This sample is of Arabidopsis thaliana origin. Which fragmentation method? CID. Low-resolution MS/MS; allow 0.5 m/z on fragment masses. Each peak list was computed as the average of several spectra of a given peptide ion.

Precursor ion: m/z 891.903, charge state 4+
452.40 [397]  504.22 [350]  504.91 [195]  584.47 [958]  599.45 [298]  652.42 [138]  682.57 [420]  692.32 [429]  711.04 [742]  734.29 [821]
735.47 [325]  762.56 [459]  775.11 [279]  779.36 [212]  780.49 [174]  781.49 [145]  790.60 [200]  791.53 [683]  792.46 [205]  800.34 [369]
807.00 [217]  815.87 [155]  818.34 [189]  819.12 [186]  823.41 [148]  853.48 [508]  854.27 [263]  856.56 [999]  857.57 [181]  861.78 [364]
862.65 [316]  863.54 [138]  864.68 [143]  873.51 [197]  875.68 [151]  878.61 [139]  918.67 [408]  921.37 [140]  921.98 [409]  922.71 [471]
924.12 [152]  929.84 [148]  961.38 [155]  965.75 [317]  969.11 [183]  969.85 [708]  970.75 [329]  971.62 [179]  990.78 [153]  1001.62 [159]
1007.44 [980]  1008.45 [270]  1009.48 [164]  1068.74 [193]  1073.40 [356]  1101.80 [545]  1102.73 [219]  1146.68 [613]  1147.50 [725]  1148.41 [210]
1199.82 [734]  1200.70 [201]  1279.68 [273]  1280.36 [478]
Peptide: (+304.21)-LGYMSDPSEMQSVISSQGPVC(+57.02)PMSPC(+57.02)MER (confidence 90%)
Backbone bonds with an ion: 12 of 28 | Order not fixed by the main ion series: L1-S5, D6-P7, S8-V13, P19-V20, P22-M23, P25-R29
Marked peaks: y5 (692.32), y6 +S (779.36), y8 +PM (1007.44), y9^2+ +C(+57.02) (584.47), y12^2+ +GPV (711.04), y13^2+ +Q (775.11), y14^2+ +S (818.34), y15^2+ +S (861.78), y16^2+ +I (918.67), b5 (856.56), b7 +DP (1068.74), b14^2+ (921.98), b15^2+ +S (965.75), b17^2+ +SQ (1073.40), b18^2+ +G (1101.80), b20^2+ +PV (1199.82), b21^2+ +C(+57.02) (1279.68), b5 13C (857.57), y8 13C (1008.45)